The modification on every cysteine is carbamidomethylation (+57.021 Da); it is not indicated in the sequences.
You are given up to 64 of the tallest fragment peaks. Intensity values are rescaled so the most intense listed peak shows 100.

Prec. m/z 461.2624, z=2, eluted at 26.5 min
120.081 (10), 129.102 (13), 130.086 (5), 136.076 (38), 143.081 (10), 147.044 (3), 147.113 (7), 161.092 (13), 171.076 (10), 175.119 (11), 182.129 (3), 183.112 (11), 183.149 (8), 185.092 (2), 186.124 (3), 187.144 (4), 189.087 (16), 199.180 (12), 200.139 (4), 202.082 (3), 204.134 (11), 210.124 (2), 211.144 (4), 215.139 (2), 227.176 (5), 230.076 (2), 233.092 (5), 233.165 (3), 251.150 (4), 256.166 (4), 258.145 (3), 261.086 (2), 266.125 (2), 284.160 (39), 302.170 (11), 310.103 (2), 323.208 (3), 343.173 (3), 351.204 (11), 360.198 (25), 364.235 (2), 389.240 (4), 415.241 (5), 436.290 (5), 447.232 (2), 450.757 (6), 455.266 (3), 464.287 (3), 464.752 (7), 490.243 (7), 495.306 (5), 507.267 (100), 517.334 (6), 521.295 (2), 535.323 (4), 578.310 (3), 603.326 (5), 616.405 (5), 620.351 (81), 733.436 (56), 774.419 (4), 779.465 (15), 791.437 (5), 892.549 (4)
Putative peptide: STLLFGQR
Conf.: almost certain
Modified residues: none; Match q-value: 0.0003; Taxon: Homo sapiens; Observed mass: 920.510 Da
Marked peaks:
- F immonium, 120.081
- a2, 161.092
- b2-H2O, 171.076
- y1, 175.119
- internal-TL-CO, 187.144
- b2, 189.087
- internal-LL-CO, 199.180
- internal-TL, 215.139
- internal-LL, 227.176
- b3-H2O, 284.160
- b3, 302.170
- y3-NH3, 343.173
- y3, 360.198
- y4-NH3, 490.243
- y4, 507.267
- y5-NH3, 603.326
- y5, 620.351
- y6, 733.436

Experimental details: Sample organism: Homo sapiens. Recorded for this sample: strain: HEK293T; material: cell lysate immunoprecipitate; genotype: Flag-DCLK1 overexpression; extract: co-immunoprecipitation. Enzyme used for proteolysis: trypsin. The spectra come from Q Exactive Plus, and fragmentation was by HCD.